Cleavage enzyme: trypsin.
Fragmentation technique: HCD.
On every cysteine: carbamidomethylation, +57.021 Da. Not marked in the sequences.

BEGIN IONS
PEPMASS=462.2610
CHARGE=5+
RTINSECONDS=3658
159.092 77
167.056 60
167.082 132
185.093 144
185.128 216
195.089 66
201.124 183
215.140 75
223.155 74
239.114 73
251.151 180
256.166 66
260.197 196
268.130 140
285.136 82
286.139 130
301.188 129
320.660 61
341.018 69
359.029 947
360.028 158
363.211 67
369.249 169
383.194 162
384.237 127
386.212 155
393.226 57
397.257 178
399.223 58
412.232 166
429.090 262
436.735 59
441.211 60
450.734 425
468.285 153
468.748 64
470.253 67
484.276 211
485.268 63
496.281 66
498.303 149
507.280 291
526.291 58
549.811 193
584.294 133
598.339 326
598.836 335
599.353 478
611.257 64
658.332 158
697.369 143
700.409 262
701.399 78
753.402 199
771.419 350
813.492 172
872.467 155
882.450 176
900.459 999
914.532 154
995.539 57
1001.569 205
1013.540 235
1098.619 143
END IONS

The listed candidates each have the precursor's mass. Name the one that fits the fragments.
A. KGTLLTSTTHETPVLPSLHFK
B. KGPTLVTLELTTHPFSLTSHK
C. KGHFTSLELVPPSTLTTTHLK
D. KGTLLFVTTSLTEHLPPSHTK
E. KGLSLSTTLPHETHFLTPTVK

C (KGHFTSLELVPPSTLTTTHLK).

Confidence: 99%
What each peak is: 260.197 = y2, 397.257 = y3, 498.303 = y4, 599.353 = y5, 700.409 = y6, 813.492 = y7, 914.532 = y8, 1001.569 = y9, 1098.619 = y10, 549.811 = y10^2, 598.339 = y11^2, 399.223 = y11^3, 470.253 = b4, 658.332 = b6, 771.419 = b7, 386.212 = b7^2, 900.459 = b8, 450.734 = b8^2, 1013.540 = b9, 507.280 = b9^2, 697.369 = b13^2, 320.660 = b6-18^2, 753.402 = b7-18, 882.450 = b8-18, 995.539 = b9-18, 872.467 = a8, 167.082 = PS-18 internal, 185.093 = PS internal, 195.089 = GH internal, 201.124 = SL internal, 215.140 = TL internal, 223.155 = HL-28 internal, 239.114 = TH internal, 251.151 = HL internal, 268.130 = PST-18 internal, 285.136 = HF internal, 286.139 = PST internal, 383.194 = PPST internal, 441.211 = TTTH internal, 496.281 = PPSTL internal, 598.836 = y11^2+i